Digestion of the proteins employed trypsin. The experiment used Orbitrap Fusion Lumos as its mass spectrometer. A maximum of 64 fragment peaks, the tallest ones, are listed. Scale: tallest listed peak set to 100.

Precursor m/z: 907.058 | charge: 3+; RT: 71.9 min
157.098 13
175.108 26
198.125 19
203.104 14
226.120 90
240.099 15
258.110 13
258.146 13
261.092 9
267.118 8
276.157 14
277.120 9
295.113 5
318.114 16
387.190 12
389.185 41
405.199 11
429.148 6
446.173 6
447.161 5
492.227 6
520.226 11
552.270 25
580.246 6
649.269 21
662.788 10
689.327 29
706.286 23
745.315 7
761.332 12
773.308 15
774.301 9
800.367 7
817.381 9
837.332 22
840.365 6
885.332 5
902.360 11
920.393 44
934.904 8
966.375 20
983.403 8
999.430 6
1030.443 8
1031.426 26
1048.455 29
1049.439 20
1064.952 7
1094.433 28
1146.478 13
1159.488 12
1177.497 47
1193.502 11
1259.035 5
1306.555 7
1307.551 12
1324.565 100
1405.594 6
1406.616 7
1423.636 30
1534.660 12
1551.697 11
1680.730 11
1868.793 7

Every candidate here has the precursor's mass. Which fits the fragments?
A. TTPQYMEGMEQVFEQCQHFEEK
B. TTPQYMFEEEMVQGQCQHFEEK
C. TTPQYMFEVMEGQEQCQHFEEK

Select A (TTPQYMEGMEQVFEQCQHFEEK). Ion matches (b and y): 20 for A, 12 for B and 13 for C.

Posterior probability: 0.99
Marked peaks:
- 175.11: a2
- 198.13: int PQ-28
- 203.10: b2
- 226.12: int PQ
- 240.10: int EQ-18
- 258.11: int EQ
- 258.15: y2-18
- 261.09: int ME
- 267.12: int YM-28
- 276.16: y2
- 277.12: int FE
- 295.11: int YM
- 318.11: int MEG
- 387.19: y3-18
- 389.19: int PQY
- 405.20: y3
- 446.17: int GMEQ
- 520.23: int PQYM
- 552.27: y4
- 580.25: y9-18^2
- 649.27: int PQYME
- 662.79: y10^2
- 689.33: y5
- 706.29: int PQYMEG
- 800.37: y6-17
- 817.38: y6
- 920.39: y7
- 934.90: y15^2
- 999.43: y16^2
- 1030.44: y8-18
- 1031.43: y8-17
- 1048.46: y8
- 1064.95: y17^2
- 1146.48: y18^2
- 1159.49: y9-18
- 1177.50: y9
- 1259.04: y20^2
- 1306.56: y10-18
- 1307.55: y10-17
- 1324.57: y10
- 1406.62: y11-17
- 1423.64: y11
- 1534.66: y12-17
- 1551.70: y12
- 1680.73: y13
- 1868.79: y15